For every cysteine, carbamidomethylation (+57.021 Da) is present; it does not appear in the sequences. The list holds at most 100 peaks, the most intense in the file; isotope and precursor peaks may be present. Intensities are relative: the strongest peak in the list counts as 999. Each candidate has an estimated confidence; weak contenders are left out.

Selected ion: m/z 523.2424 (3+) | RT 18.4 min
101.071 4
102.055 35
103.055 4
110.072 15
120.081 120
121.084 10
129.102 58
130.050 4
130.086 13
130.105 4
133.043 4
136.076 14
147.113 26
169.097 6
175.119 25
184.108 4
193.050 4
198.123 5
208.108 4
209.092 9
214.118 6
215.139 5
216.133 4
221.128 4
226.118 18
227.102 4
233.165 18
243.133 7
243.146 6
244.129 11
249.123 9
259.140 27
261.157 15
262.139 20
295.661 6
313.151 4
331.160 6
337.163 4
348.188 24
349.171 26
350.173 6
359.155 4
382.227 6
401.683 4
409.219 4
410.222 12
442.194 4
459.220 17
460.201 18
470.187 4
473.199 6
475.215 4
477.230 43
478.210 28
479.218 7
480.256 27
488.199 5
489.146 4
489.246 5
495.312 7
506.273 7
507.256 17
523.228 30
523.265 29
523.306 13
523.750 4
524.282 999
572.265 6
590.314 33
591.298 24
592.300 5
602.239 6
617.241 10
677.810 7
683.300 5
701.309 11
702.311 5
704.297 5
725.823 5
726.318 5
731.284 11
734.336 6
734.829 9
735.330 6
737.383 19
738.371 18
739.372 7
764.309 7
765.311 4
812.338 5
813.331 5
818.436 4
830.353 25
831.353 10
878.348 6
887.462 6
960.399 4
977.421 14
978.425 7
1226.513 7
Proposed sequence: VNKDDEEFIESNK isolated at M+1
Certainty: high, 85%
Lower-ranked matches: none of these, very low, 15%
Observed mass: 1566.705 Da (M+1 peak)
Order taken from the database: K3-D5
Peak labels: immonium E (102.055) | immonium F (120.081) | immonium F iso1 (121.084) | y(1)-H2O (129.102) | y(1)-NH3 (130.086) | y(1)-H2O iso1 (130.105) | y(1) (147.113) | b(2) (214.118) | IE-CO internal (215.139) | IE internal (243.133) | y(2)-H2O (243.146) | y(2)-NH3 (244.129) | y(2) (261.157) | y(5)²⁺ (295.661) | y(3)-NH3 (331.160) | y(3) (348.188) | KDD internal (359.155) | y(4)-H2O (459.220) | y(4)-NH3 (460.201) | NKDD internal (473.199) | y(4) (477.230) | KDDE internal (488.199) | DDEE internal (489.146) | b(5) (572.265) | y(5) (590.314) | b(6)-H2O (683.300) | b(6) (701.309) | b(6) iso1 (702.311) | y(12)-NH3²⁺ (725.823) | y(12)-NH3²⁺ iso1 (726.318) | y(12)²⁺ (734.336) | y(6) (737.383) | b(7)-H2O (812.338) | b(7)-NH3 (813.331) | b(7) (830.353) | b(7) iso1 (831.353) | b(8)-NH3 (960.399) | b(8) (977.421) | b(8) iso1 (978.425)

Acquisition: Taxon: Homo sapiens. Experimental condition: material: blood plasma; clinical group: obesity; extract: undepleted plasma digest. Proteins were digested with trypsin. The method of fragmentation was HCD.